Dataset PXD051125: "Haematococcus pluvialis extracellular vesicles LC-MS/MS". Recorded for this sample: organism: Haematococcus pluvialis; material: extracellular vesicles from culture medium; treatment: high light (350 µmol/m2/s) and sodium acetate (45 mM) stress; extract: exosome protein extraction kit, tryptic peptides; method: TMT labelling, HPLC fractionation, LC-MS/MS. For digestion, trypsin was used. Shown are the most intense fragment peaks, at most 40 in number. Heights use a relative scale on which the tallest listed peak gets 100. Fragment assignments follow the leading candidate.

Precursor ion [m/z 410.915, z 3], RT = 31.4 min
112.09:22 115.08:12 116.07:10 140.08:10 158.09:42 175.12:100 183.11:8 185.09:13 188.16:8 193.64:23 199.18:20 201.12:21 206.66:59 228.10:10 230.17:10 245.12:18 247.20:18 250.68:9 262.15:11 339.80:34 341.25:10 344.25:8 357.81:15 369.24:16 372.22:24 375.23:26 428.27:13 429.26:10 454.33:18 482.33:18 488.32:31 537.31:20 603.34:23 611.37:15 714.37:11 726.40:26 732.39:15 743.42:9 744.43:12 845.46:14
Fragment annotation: 175.12 is y1, 158.09 is y1-NH3, 488.32 is y4, 726.40 is b4-NH3, 375.23 is y3, 372.22 is b4^2+, 193.64 is b1^2+, 603.34 is y5, 112.09 is imm R-NH3, 201.12 is int IS, 482.33 is b2-NH3, 245.12 is y2-NH3, 732.39 is y6, 611.37 is b3-NH3, 845.46 is y7, 262.15 is y2, 714.37 is y6-H2O, 230.17 is whole tag, 743.42 is b4, 183.11 is int IS-H2O
Sequences that fit:
1. (+229.16)-RIEDLISR (confidence 0.99)
Formula: C50[13C]4H96N15[15N]O16 | Monoisotopic mass: 1229.7295 Da | Share of listed intensity explained: 59% | Bond coverage: 7 of 7 | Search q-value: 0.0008 | Measured neutral mass: 1229.723 Da | Order taken from the database: none